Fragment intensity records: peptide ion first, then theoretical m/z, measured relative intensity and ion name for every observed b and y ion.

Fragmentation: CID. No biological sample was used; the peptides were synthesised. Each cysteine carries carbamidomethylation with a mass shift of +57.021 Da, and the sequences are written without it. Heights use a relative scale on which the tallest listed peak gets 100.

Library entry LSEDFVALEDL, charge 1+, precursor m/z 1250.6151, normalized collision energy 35
376.1714	1	y3
445.1929	3	b4
489.2555	1	y4
560.2926	33	y5
592.2613	2	b5
659.3610	15	y6
691.3297	25	b6
762.3668	34	b7
806.4294	7	y7
875.4509	54	b8
921.4564	1	y8
1004.4935	89	b9
1050.4990	3	y9
1119.5204	100	b10
1137.5310	4	y10

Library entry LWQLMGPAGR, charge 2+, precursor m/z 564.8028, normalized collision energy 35
175.1190	1	y1
229.1295	1	y5²⁺
232.1404	3	y2
294.6497	1	y6²⁺
300.1707	24	b2
303.1775	1	y3
351.1918	1	y7²⁺
400.2303	38	y4
415.2211	8	y8²⁺
428.2292	26	b3
457.2518	100	y5
508.2607	5	y9²⁺
541.3133	30	b4
588.2922	42	y6
672.3538	57	b5
701.3763	39	y7
729.3752	25	b6
826.4280	1	b7
829.4349	56	y8
897.4651	4	b8
954.4866	2	b9
1015.5142	1	y9

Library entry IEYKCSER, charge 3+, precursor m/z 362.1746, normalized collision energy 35
152.5844	1	y2²⁺
175.1190	5	y1
196.1004	1	y3²⁺
243.1339	33	b2
267.6497	1	b4²⁺
276.1158	3	y4²⁺
304.1616	1	y2
347.6651	1	b5²⁺
391.1811	4	b6²⁺
391.1936	4	y3
406.1973	1	b3
421.6949	53	y6²⁺
455.7024	1	b7²⁺
486.2162	100	y7²⁺
534.2922	1	b4
551.2242	11	y4
679.3192	1	y5
694.3229	1	b5
781.3549	1	b6
842.3825	1	y6
910.3975	1	b7

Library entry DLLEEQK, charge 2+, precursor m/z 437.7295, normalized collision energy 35
147.1128	2	y1
229.1183	39	b2
267.1319	1	y4²⁺
275.1714	2	y2
323.6740	9	y5²⁺
342.2024	14	b3
380.2160	2	y6²⁺
404.2140	7	y3
471.2449	4	b4
533.2566	42	y4
600.2875	2	b5
646.3406	100	y5
728.3461	3	b6
759.4247	1	y6

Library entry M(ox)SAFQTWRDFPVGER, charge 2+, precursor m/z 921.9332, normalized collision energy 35
304.1616	1	y2
306.1118	1	b3
361.1830	2	y3
410.2034	1	y7²⁺
453.1802	1	b4
460.2514	1	y4
488.2540	1	y8²⁺
557.3042	8	y5
570.2505	2	b9²⁺
581.2388	2	b5
581.2936	2	y9²⁺
631.8174	2	y10²⁺
682.2865	1	b6
692.3112	2	b11²⁺
695.8467	2	y11²⁺
704.3726	100	y6
741.8453	1	b12²⁺
769.3810	3	y12²⁺
804.8995	5	y13²⁺
819.3995	7	y7
834.8774	2	b14²⁺
848.4155	6	y14²⁺
868.3658	19	b7
975.5007	1	y8
1024.4669	3	b8
1139.4939	56	b9
1161.5800	1	y9
1262.6277	1	y10
1286.5623	4	b10
1383.6150	1	b11
1390.6863	1	y11
1482.6835	2	b12
1537.7546	1	y12
1539.7050	1	b13
1668.7476	6	b14
1695.8237	1	y14

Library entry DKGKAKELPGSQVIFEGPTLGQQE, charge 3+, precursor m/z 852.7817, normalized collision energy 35
244.1292	1	b2
276.1190	5	y2
301.1506	1	b3
379.2138	1	b7²⁺
404.1776	1	y3
429.2456	2	b4
435.7558	10	b8²⁺
461.1991	4	y4
484.2822	2	b9²⁺
500.2827	1	b5
512.7929	2	b10²⁺
556.3090	3	b11²⁺
574.2831	7	y5
620.3383	9	b12²⁺
628.3777	4	b6
669.8724	18	b13²⁺
675.3308	2	y6
726.4145	35	b14²⁺
757.4203	4	b7
772.3835	10	y7
799.9487	17	b15²⁺
829.4050	29	y8
864.4700	34	b16²⁺
870.5043	21	b8
892.9807	21	b17²⁺
941.5071	5	b18²⁺
958.4476	13	y9
967.5571	2	b9
992.0309	33	b19²⁺
1024.5786	2	b10
1029.0311	2	y19²⁺
1048.5730	98	b20²⁺
1064.5497	2	y20²⁺
1077.0837	32	b21²⁺
1105.5160	25	y10
1111.6106	2	b11
1128.5972	2	y21²⁺
1141.1129	100	b22²⁺
1157.1079	5	y22²⁺
1205.1422	12	b23²⁺
1218.6001	8	y11
1239.6692	1	b12
1317.6685	2	y12
1338.7375	1	b13
1445.7271	1	y13
1451.8217	1	b14
1532.7592	1	y14
1589.7805	1	y15
1598.8900	1	b15
1686.8334	5	y16
1727.9326	1	b16
1784.9541	1	b17
1799.9174	1	y17

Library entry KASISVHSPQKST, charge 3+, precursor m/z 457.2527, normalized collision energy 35
144.0893	1	b3²⁺
168.0999	1	y3²⁺
200.1394	3	b2
207.0975	7	y2
232.1292	1	y4²⁺
244.1474	1	b5²⁺
280.6556	8	y5²⁺
287.1714	1	b3
324.1716	18	y6²⁺
335.1925	5	y3
362.2110	31	b7²⁺
392.7010	19	y7²⁺
400.2554	12	b4
405.7271	4	b8²⁺
454.2534	1	b9²⁺
463.2511	2	y4
485.7513	8	y9²⁺
487.2875	2	b5
518.2827	21	b10²⁺
542.2933	10	y10²⁺
560.3038	52	y5
582.3302	59	b11²⁺
585.8093	27	y11²⁺
586.3559	33	b6
621.3279	100	y12²⁺
625.8462	26	b12²⁺
647.3359	33	y6
723.4148	5	b7
784.3948	3	y7
810.4468	4	b8
883.4632	1	y8
907.4996	3	b9
970.4952	2	y9
1035.5582	3	b10
1083.5793	1	y10

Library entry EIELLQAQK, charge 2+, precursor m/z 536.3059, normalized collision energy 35
237.6372	1	y4²⁺
243.1339	10	b2
275.1714	5	y2
294.1792	1	y5²⁺
346.2085	33	y3
350.7213	1	y6²⁺
372.1765	5	b3
415.2425	12	y7²⁺
471.7846	1	y8²⁺
474.2671	100	y4
485.2606	6	b4
587.3511	65	y5
598.3447	10	b5
700.4352	25	y6
726.4033	5	b6
797.4404	3	b7
829.4778	28	y7
925.4989	7	b8
942.5618	1	y8

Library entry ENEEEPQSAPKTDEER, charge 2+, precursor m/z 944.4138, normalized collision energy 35
304.1616	3	y2
433.2041	26	y3
548.2311	7	y4
580.7808	1	y10²⁺
629.3071	36	y11²⁺
631.2206	7	b5
649.2787	11	y5
693.8284	11	y12²⁺
758.3497	11	y13²⁺
777.3737	5	y6
792.8366	1	b14²⁺
822.8710	20	y14²⁺
857.3579	6	b15²⁺
874.4265	100	y7
879.8925	11	y15²⁺
1014.4011	18	b9
1032.4956	18	y9
1257.6069	93	y11
1340.5964	2	b12
1386.6495	3	y12
1455.6234	15	b13
1584.6660	6	b14
1644.7347	1	y14
1713.7086	3	b15

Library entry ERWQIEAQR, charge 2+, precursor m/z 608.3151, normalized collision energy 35
175.1190	4	y1
252.1323	1	y4²⁺
286.1510	10	b2
303.1775	3	y2
357.1901	2	b5²⁺
372.7036	1	y6²⁺
374.2146	36	y3
421.7114	1	b6²⁺
457.2299	2	b7²⁺
465.7432	1	y7²⁺
472.2303	2	b3
503.2572	17	y4
521.2593	1	b8²⁺
543.7938	100	y8²⁺
600.2889	17	b4
616.3413	9	y5
713.3729	10	b5
744.3999	8	y6
842.4155	39	b6
913.4526	10	b7
930.4792	29	y7
1041.5112	14	b8
1086.5803	1	y8

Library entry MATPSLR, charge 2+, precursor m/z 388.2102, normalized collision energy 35
175.1190	22	y1
203.0849	41	b2
236.6475	3	y4²⁺
287.1714	32	y5²⁺
288.2030	1	y2
304.1326	45	b3
375.2350	2	y3
472.2878	90	y4
488.2173	1	b5
573.3355	100	y5
601.3014	1	b6
644.3726	28	y6